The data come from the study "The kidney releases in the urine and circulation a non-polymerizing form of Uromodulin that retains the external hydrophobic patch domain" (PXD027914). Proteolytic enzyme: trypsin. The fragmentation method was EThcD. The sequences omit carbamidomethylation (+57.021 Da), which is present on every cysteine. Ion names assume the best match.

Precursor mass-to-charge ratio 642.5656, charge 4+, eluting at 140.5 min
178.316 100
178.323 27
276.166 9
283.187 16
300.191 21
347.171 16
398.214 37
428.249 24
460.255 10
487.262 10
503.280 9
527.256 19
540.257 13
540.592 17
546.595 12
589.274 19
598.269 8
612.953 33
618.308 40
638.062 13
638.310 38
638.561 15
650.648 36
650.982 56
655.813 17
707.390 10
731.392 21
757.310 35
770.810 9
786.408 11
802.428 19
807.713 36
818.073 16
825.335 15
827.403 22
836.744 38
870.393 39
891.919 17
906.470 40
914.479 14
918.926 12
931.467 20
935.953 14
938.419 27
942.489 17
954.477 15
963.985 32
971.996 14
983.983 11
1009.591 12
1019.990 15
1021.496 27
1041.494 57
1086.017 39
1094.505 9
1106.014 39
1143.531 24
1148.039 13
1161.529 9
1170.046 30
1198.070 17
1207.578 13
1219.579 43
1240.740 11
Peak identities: 503.280 (y4+) | 618.308 (y5+) | 731.392 (y6+) | 802.428 (y7+) | 931.467 (y8+) | 914.479 (y16++) | 971.996 (y17++) | 487.262 (z4+) | 786.408 (z7+) | 906.470 (z16++) | 963.985 (z17++) | 1021.496 (z18++) | 1086.017 (z19++) | 1143.531 (z20++) | 1207.578 (z21++) | 589.274 (b15+++) | 918.926 (b16++) | 612.953 (b16+++) | 650.648 (b17+++) | 1161.529 (b20++) | 807.713 (b21+++) | 283.187 (c2+) | 398.214 (c3+) | 527.256 (c4+) | 757.310 (c6+) | 870.393 (c7+) | 655.813 (c11++) | 827.403 (c14++) | 891.919 (c15++) | 983.983 (c17++) | 1041.494 (c18++) | 1106.014 (c19++) | 1170.046 (c20++) | 1219.579 (c21++) | 638.062 (precursor-H2O++++) | 638.310 (precursor-NH3++++) | 638.561 (precursor-NH3++++ isotope) | 650.982 (b17+++ isotope)
Proposed peptide: HKDEDDLTPLEETLEALDEQVK
Certainty: secure
Mods: none
Elemental formula: C109H175N27O44
Calculated mass: 2566.2286 Da
Intensity explained: 67%
Cleavages seen: 16 of 21
Neutral mass: 2566.233 Da